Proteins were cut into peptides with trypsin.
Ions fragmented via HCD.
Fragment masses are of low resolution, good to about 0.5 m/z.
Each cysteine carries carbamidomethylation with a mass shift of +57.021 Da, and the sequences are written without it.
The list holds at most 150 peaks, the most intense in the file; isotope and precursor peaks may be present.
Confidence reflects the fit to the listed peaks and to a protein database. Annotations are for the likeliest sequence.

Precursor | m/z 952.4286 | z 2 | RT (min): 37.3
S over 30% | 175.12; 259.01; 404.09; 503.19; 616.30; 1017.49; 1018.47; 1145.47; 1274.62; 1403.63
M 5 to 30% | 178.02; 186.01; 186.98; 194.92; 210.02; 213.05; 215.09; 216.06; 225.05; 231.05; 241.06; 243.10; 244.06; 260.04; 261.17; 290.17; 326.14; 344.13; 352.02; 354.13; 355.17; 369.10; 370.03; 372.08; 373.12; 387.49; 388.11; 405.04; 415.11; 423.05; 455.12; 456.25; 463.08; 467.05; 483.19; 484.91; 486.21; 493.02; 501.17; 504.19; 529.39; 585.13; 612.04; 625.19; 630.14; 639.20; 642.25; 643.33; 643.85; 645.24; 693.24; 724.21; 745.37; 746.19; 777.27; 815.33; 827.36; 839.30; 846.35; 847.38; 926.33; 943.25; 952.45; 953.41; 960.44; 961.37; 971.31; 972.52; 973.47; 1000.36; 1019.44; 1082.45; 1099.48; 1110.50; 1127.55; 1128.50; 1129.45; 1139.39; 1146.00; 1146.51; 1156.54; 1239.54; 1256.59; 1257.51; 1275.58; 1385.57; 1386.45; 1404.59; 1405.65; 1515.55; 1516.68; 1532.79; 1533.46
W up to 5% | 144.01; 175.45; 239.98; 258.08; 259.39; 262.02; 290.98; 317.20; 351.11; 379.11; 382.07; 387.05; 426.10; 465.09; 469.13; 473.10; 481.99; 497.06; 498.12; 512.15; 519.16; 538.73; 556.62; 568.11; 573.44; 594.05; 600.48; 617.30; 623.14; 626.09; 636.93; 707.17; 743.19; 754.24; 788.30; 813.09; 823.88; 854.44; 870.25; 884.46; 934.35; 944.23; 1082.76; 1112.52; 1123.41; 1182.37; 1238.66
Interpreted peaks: 1017.49 y9, 1274.62 y11, 259.01 b2, 1145.47 y10, 503.19 y4, 175.12 y1, 616.30 y5, 404.09 y3, 1018.47 y9+i, 1403.63 y12, 241.06 b2-18, 1128.50 y10-17, 1275.58 y11+i, 1404.59 y12+i, 354.13 b3-18, 501.17 b4, 231.05 a2, 846.35 y7, 1129.45 y10-17+i, 1256.59 y11-18, 372.08 b3, 745.37 y6, 960.44 y8, 1000.36 y9-17, 290.17 y2, 405.04 y3+i, 847.38 y7+i, 961.37 y8+i, 1385.57 y12-18, 504.19 y4+i, 1127.55 y10-18, 630.14 b5, 1516.68 y13-17+i, 355.17 b3-18+i, 1515.55 y13-17, 486.21 y4-17, 483.19 b4-18, 926.33 b8-18, 746.19 y6+i, 1386.45 y12-18+i, 344.13 a3, 617.30 y5+i, 870.25 b7-17, 473.10 a4
Peptide: EELEEEQGNTELVNDR (firm)
Chemical formula: C76H122N22O35 | Error: -0.9 ppm | Backbone bonds with an ion: 14 of 15 | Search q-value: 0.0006 | Precursor neutral mass: 1902.843 Da